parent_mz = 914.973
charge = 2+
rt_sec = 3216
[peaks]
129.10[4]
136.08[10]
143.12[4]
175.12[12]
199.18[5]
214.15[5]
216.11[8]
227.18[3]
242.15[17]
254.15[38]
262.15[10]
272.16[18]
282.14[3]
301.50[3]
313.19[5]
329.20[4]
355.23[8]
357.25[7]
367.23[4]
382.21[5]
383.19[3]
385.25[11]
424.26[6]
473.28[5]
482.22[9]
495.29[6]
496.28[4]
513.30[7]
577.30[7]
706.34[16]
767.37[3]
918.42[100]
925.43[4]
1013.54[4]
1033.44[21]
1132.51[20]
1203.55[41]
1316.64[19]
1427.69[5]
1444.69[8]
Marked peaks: {"175.12": "y1", "199.18": "internal-LI-CO", "214.15": "internal-IQ-CO", "227.18": "internal-LI", "242.15": "internal-IQ", "254.15": "b3-H2O", "262.15": "y2", "272.16": "b3", "313.19": "internal-QIA", "355.23": "internal-LIQ", "357.25": "a4", "367.23": "b4-H2O", "383.19": "internal-AVDP", "385.25": "b4", "495.29": "b5-H2O", "496.28": "b5-NH3", "513.30": "b5", "577.30": "y5", "706.34": "y6", "918.42": "y8", "1033.44": "y9", "1132.51": "y10", "1203.55": "y11", "1316.64": "y12", "1444.69": "y13"}
Top candidate: ASLIQIAVDPDESVESR
Confidence in the match: very high, 99%
Other candidates: -
Mods: none; Molecular formula: C77H129N21O30; Calculated mass: 1827.9214 Da; Share of listed intensity explained: 84%; Backbone bonds with an ion: 11 of 16; Measured neutral mass: 1827.931 Da

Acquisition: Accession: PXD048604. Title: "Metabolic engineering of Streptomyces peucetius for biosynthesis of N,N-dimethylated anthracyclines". The analysed material came from Streptomyces peucetius subsp. caesius. Enzyme: trypsin. For these measurements the instrument was Q Exactive HF and fragmentation was done by HCD.